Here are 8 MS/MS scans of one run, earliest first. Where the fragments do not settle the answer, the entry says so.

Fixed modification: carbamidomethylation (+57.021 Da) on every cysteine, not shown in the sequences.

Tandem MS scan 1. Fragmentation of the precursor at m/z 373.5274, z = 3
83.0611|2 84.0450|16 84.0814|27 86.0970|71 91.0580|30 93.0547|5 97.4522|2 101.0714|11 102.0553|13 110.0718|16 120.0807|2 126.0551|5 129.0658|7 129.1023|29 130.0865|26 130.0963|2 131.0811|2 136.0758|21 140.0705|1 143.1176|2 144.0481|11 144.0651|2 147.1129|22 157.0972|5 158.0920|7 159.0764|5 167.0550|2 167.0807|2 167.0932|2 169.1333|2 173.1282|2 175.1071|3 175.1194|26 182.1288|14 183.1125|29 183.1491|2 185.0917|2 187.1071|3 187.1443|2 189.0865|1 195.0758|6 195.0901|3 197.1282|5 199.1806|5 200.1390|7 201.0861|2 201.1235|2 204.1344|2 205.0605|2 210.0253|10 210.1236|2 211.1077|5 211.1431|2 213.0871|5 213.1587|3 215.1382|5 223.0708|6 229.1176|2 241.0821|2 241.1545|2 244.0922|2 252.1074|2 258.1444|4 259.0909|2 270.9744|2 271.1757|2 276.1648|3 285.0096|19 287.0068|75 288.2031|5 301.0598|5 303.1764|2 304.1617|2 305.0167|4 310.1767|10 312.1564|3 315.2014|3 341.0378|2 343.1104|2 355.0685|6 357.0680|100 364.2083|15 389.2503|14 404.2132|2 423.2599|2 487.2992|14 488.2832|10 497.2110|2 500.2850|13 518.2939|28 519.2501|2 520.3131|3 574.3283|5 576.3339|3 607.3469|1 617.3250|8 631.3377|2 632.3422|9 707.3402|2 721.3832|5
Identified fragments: 147.1129 = y1 +K; 310.1767 = y2 +Y; 423.2599 = y3 +L; 520.3131 = y4 +P; 607.3469 = y5 +S; 721.3832 = y6 +N; 129.1023 = y1-H2O; 130.0865 = y1-NH3; 185.0917 = b2-H2O; 175.1071 = a2; 84.0814 = K-NH3 immonium; 86.0970 = L/I immonium; 110.0718 = H immonium; 136.0758 = Y immonium
Hits:
1) TTGHNSPLYK isolated at M+1 (probable)
Calculated monoisotopic mass: 1116.5564 Da
Matched intensity: 26%
Stretches of unproven order: T1-H4

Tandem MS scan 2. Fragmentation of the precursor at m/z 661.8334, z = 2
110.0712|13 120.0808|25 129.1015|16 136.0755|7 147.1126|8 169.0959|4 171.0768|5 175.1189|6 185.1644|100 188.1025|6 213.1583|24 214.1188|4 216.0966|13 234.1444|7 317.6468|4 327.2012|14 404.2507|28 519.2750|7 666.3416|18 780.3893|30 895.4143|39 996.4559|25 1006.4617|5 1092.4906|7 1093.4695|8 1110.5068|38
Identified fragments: 147.1126 = y1 +K; 234.1444 = y2 +S; 404.2507 = y4 +GL; 519.2750 = y5 +D; 666.3416 = y6 +F; 780.3893 = y7 +N; 895.4143 = y8 +N[Deamidated]; 996.4559 = y9 +T; 1110.5068 = y10 +N; 213.1583 = b2 +IV; 327.2012 = b3 +N; 129.1015 = y1-H2O; 1092.4906 = y10-H2O; 1093.4695 = y10-NH3; 185.1644 = a2; 188.1025 = int(NT-CO); 214.1188 = int(VN); 216.0966 = int(NT); 120.0808 = F immonium
Hits:
1) IVNTN[Deamidated]NFDGLSK (probable)
2) IVNTNN[Deamidated]FDGLSK (unlikely)
The fragments leave the site open.
Calculated monoisotopic mass: 1321.6514 Da
Mass error: +0.6 ppm
Matched intensity: 90%
Stretches of unproven order: I1-V2, G9-L10

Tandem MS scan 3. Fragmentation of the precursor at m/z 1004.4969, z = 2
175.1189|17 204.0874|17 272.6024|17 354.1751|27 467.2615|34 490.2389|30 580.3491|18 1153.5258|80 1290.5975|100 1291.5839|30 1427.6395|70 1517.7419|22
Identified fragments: 175.1189 = y1 +R; 490.2389 = y3 +WE; 1153.5258 = y9; 1290.5975 = y10 +H; 1427.6395 = y11 +H; 467.2615 = b4; 580.3491 = b5 +I; 1517.7419 = b13; 354.1751 = int(PQQ)
Hits:
1) LPQQIHHYLNASDWER isolated at M+1 (probable)
Calculated monoisotopic mass: 2005.9759 Da
Matched intensity: 86%
Stretches of unproven order: L1-Q4, Y8-D13, W14-E15

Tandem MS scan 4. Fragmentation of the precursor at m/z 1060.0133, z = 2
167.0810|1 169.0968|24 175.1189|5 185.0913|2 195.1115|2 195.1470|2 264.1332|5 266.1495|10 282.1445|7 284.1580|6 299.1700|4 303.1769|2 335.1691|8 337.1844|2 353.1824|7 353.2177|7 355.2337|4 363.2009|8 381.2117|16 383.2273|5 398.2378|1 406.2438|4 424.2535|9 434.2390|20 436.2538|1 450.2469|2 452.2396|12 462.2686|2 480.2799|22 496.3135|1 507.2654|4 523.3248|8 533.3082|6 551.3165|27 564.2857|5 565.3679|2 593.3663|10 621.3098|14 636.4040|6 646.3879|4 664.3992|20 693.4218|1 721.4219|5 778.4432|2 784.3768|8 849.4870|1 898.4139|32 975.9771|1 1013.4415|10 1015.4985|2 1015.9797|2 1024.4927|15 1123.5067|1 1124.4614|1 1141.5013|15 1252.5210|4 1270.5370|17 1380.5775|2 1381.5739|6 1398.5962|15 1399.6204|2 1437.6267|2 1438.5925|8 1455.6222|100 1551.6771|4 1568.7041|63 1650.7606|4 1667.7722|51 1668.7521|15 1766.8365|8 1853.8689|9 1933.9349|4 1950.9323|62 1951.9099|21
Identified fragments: 175.1189 = y1 +R; 303.1769 = y2 +Q; 450.2469 = y3 +F; 507.2654 = y4 +G; 564.2857 = y5 +G; 621.3098 = y6 +G; 784.3768 = y7 +Y; 898.4139 = y8 +N; 1013.4415 = y9 +D; 1141.5013 = y10 +Q; 1270.5370 = y11 +E; 1398.5962 = y12 +Q; 1455.6222 = y13 +G; 1568.7041 = y14 +L; 1667.7722 = y15 +V; 1766.8365 = y16 +V; 1853.8689 = y17 +S; 1950.9323 = y18 +P; 975.9771 = y18 2+; 1024.4927 = y19 2+ +P; 169.0968 = b2 +AP; 266.1495 = b3 +P; 353.1824 = b4 +S; 551.3165 = b6 +VV; 664.3992 = b7 +L; 721.4219 = b8 +G; 849.4870 = b9 +Q; 1124.4614 = y10-NH3; 1252.5210 = y11-H2O; 1380.5775 = y12-H2O; 1381.5739 = y12-NH3; 1437.6267 = y13-H2O; 1438.5925 = y13-NH3; 1551.6771 = y14-NH3; 1650.7606 = y15-NH3; 1015.4985 = y19-H2O 2+; 1015.9797 = y19-NH3 2+; 335.1691 = b4-H2O; 434.2390 = b5-H2O; 533.3082 = b6-H2O; 646.3879 = b7-H2O; 523.3248 = a6; 636.4040 = a7; 167.0810 = int(PS-H2O); 185.0913 = int(PS); 195.1115 = int(PP); 264.1332 = int(PPS-H2O); 282.1445 = int(PPS); 284.1580 = int(PSV); 299.1700 = int(LGQ); 381.2117 = int(PPSV); 383.2273 = int(PSVV); 398.2378 = int(VLGQ); 480.2799 = int(PPSVV); 496.3135 = int(PSVVL); 593.3663 = int(PPSVVL)
Hits:
1) APPSVVLGQEQDNYGGGFQR (likely)

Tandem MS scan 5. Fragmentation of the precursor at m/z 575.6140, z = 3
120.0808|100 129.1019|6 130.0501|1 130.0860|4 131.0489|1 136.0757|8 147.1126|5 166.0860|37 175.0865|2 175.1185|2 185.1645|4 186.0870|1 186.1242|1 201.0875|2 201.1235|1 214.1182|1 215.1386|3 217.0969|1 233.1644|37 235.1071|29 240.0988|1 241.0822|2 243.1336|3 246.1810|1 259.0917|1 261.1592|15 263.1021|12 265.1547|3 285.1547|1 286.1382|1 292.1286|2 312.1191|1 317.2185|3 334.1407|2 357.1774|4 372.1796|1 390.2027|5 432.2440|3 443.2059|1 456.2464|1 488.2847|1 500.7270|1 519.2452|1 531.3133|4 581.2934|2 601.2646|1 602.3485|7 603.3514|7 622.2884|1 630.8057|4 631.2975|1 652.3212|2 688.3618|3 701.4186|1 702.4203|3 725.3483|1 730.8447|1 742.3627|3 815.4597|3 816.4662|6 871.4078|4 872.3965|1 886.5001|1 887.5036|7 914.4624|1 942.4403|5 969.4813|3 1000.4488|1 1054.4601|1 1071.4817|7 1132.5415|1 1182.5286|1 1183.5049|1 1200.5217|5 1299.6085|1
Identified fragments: 166.0860 = y1 +F; 265.1547 = y2 +V; 261.1592 = b2 +FL; 390.2027 = b3 +E; 519.2452 = b4 +E; 969.4813 = b8; 1132.5415 = b9 +Y; 630.8057 = b10 2+ +Q; 730.8447 = b12 2+ +AE; 622.2884 = b10-NH3 2+; 233.1644 = a2; 201.0875 = int(EA); 215.1386 = int(LE-CO); 241.0822 = int(EE-H2O); 243.1336 = int(LE); 259.0917 = int(EE); 292.1286 = int(YQ); 372.1796 = int(LEE); 120.0808 = F immonium; 136.0757 = Y immonium
Hits:
1) FLEEAKNHYQAEVF (confident)
Calculated monoisotopic mass: 1723.8206 Da
Mass error: -0.2 ppm
Matched intensity: 56%
Stretches of unproven order: F1-L2, A5-H8, A11-E12

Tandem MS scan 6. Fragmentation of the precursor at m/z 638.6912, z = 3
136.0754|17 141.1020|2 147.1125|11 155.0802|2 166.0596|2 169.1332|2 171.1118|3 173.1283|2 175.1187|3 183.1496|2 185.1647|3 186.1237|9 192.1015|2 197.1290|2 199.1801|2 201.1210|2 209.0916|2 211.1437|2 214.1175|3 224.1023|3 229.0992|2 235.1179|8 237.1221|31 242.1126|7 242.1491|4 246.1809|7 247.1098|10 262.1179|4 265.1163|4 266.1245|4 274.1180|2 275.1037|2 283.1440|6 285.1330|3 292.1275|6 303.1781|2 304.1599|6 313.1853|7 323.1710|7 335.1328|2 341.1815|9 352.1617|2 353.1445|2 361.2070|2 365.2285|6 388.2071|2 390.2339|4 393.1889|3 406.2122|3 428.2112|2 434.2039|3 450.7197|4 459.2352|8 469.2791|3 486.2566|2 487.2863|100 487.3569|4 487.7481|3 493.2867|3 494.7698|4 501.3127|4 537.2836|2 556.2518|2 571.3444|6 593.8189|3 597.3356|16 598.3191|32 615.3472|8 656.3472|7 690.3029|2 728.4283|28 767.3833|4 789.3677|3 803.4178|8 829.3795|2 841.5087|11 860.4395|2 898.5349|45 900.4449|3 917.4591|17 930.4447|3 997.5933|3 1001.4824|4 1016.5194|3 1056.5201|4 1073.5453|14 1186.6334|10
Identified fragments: 147.1125 = y1 +K; 246.1809 = y2 +V; 390.2339 = y4 +GS; 487.2863 = y5 +P; 615.3472 = y6 +Q; 728.4283 = y7 +I; 841.5087 = y8 +L; 898.5349 = y9 +G; 997.5933 = y10 +V; 365.2285 = b3 +KVH; 493.2867 = b4 +Q; 656.3472 = b5 +Y; 803.4178 = b6 +F; 917.4591 = b7 +N; 459.2352 = b7 2+; 1016.5194 = b8 +V; 1073.5453 = b9 +G; 537.2836 = b9 2+; 1186.6334 = b10 +L; 593.8189 = b10 2+; 469.2791 = y5-H2O; 597.3356 = y6-H2O; 598.3191 = y6-NH3; 211.1437 = b2-NH3; 450.7197 = b7-NH3 2+; 1056.5201 = b9-NH3; 155.0802 = int(PG); 171.1118 = int(GL); 186.1237 = int(NV-CO); 214.1175 = int(NV); 224.1023 = int(PGS-H2O); 242.1126 = int(PGS); 242.1491 = int(IQ); 262.1179 = int(FN); 266.1245 = int(HQ); 292.1275 = int(QY); 341.1815 = int(PGSV); 136.0754 = Y immonium
Hits:
1) KVHQYFNVGLIQPGSVK (confident)
Calculated monoisotopic mass: 1913.0523 Da
Mass error: -0.3 ppm
Matched intensity: 69%
Stretches of unproven order: K1-H3, G14-S15

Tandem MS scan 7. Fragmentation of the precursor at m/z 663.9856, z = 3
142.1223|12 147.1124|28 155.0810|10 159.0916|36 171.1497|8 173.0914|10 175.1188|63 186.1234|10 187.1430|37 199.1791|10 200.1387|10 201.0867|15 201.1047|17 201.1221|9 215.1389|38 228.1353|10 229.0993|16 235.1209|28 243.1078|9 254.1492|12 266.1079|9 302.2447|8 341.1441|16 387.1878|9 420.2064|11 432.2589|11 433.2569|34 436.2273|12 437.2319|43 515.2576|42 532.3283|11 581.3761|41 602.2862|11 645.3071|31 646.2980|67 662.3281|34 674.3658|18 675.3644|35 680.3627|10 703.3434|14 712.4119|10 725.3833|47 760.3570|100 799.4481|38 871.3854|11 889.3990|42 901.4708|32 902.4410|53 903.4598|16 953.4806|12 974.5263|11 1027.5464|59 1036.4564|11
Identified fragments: 175.1188 = y1 +R; 515.2576 = y4 +PNE; 602.2862 = y5 +S; 703.3434 = y6 +T; 760.3570 = y7 +G; 889.3990 = y8 +E; 215.1389 = b2 +IT; 725.3833 = b8; 953.4806 = b10 +PM; 871.3854 = y8-H2O; 254.1492 = b3-H2O; 187.1430 = a2; 341.1441 = int(PNE); 387.1878 = int(TGLD)
Hits:
1) ITGLDPAGPMFEGTSPNER isolated at M+1 (confident)
Calculated monoisotopic mass: 1987.9309 Da
Matched intensity: 35%
Stretches of unproven order: I1-T2, G3-G8, P9-M10, P16-E18

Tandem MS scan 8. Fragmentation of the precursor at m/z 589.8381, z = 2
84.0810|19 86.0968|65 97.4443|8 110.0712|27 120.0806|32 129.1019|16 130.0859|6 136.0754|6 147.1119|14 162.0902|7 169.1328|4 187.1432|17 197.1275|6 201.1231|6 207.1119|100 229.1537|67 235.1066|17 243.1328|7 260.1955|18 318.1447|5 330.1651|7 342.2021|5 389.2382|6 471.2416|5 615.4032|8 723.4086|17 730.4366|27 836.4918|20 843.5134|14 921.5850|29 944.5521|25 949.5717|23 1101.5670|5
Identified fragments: 147.1119 = y1 +K; 260.1955 = y2 +I; 389.2382 = y3 +E; 615.4032 = y5 +LL; 730.4366 = y6 +D; 843.5134 = y7 +I; 944.5521 = y8 +T; 235.1066 = b2 +SF; 129.1019 = y1-H2O; 130.0859 = y1-NH3; 318.1447 = b3-H2O; 207.1119 = a2; 243.1328 = int(LE); 330.1651 = int(TID); 342.2021 = int(IDL); 471.2416 = int(DLLE); 84.0810 = K-NH3 immonium; 86.0968 = L/I immonium; 120.0806 = F immonium
Hits:
1) SFTIDLLEIK (confident)
Calculated monoisotopic mass: 1177.6594 Da
Mass error: +1.9 ppm
Matched intensity: 62%
Stretches of unproven order: S1-F2

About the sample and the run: The enzyme used for digestion was trypsin. For these measurements the instrument was Q Exactive Plus.